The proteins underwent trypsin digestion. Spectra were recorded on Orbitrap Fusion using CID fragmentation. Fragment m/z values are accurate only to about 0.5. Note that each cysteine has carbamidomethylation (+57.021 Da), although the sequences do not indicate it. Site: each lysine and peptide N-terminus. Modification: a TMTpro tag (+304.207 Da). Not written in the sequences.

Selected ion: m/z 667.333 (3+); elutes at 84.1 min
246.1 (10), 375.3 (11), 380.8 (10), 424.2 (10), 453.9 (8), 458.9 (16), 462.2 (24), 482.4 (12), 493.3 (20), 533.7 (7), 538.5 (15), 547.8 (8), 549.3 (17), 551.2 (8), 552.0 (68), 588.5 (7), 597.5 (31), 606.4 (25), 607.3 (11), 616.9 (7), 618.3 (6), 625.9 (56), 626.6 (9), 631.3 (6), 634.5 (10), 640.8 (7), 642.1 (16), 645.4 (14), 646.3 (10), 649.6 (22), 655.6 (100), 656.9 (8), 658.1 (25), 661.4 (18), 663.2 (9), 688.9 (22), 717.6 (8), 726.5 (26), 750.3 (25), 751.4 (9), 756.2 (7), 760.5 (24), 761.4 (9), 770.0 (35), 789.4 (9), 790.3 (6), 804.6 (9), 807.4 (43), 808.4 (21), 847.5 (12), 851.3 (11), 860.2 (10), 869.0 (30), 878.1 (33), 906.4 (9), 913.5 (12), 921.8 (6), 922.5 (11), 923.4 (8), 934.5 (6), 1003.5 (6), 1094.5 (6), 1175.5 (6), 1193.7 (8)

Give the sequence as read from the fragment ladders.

For the precursor at m/z 667.333 in charge state 3+, the neutral mass is 1998.977 Da.

y series from the C-terminal end, starting value H2O + H+ (19.018):
y2 246.1: +227.1 = possibly A + R, or L/I + N, or Q + V
y3 375.3: +129.2 = E
y4 462.2: +86.9 = S
y5 549.3: +87.1 = S
y6 606.4: +57.1 = G
y7 663.2: +56.8 = G
y8 750.3: +87.1 = S
y9 807.4: +57.1 = G
y10 906.4: +99.0 = V
Going from the last y ion to the whole peptide (MH+): 1093.6 = residues left unassigned

b series, reading in from the N-terminus, initial value a proton (1.007):
b 661.4: +660.4 = residues left unassigned
b 760.5: +99.1 = V
b 847.5: +87.0 = S
b 934.5: +87.0 = S
b 1094.5: +160.0 = C(+57.02)
b 1193.7: +99.2 = V

Combined: {660.4}VSSCVGSGGSSE{227.1}. These steps give only the mass of each gap.

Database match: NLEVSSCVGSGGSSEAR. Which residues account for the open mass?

660.4: (+304.21)-NLE, 660.377 by calculation
227.1: AR, 227.138 by calculation
The whole peptide comes to 1998.960 Da, against 1998.977 measured.

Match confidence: 0.99
Annotated peaks: y2 246.1, y3 375.3, y10(2+) 453.9, y4 462.2, y11(2+) 533.7, b7(2+) 547.8, y5 549.3, b8(2+) 597.5, y6 606.4, y6 13C 607.3, b9-H2O(2+) 616.9, b9(2+) 625.9, y7-H2O 645.4, b3 661.4, y7 663.2, b11-H2O(2+) 688.9, b12-H2O(2+) 717.6, y8 750.3, y8 13C 751.4, b4 760.5, b4 13C 761.4, b13(2+) 770.0, y9-H2O 789.4, y9-H2O 13C 790.3, b14-H2O(2+) 804.6, y9 807.4, y9 13C 808.4, b5 847.5, b15-H2O(2+) 869.0, b15(2+) 878.1, y10 906.4, b16(2+) 913.5, b6 934.5, b7 1094.5, b8 1193.7